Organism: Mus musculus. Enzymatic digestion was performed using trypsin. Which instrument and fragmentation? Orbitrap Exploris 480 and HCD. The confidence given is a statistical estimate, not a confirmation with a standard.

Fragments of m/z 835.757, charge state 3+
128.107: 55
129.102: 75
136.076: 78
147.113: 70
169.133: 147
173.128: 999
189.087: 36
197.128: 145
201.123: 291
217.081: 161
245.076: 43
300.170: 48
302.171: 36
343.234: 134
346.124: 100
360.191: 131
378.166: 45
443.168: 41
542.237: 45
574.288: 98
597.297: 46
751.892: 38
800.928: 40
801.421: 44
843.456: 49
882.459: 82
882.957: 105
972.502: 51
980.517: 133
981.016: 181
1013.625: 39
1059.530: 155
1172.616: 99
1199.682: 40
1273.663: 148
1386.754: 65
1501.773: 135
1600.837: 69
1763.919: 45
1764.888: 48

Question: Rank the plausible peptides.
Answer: TVTDEPVYVDLTLSENKEEPVK
Match confidence: 0.99
Next best: n/a

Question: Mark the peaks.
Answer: y(1) 147.113, y(3) 343.234, y(7) 843.456, y(8) 972.502, y(9) 1059.530, y(10) 1172.616, y(11) 1273.663, y(12) 1386.754, y(13) 1501.773, y(14) 1600.837, y(14)++ 800.928, y(15) 1763.919, y(15)++ 882.459, y(17)++ 980.517, b(2) 201.123, b(3) 302.171, y(1)-H2O 129.102, a(2) 173.128, internal-PV-CO 169.133, internal-TD-CO 189.087, internal-PV 197.128, internal-TD 217.081, internal-DE 245.076, internal-TDE 346.124, internal-PVY 360.191, internal-YVD 378.166, internal-PVYVD 574.288, imm(Y) 136.076, y(15)++ isotope 882.957, y(17)++ isotope 981.016

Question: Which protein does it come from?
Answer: WD repeat-containing protein 43 (Wdr43, Q6ZQL4), residues 264 to 285.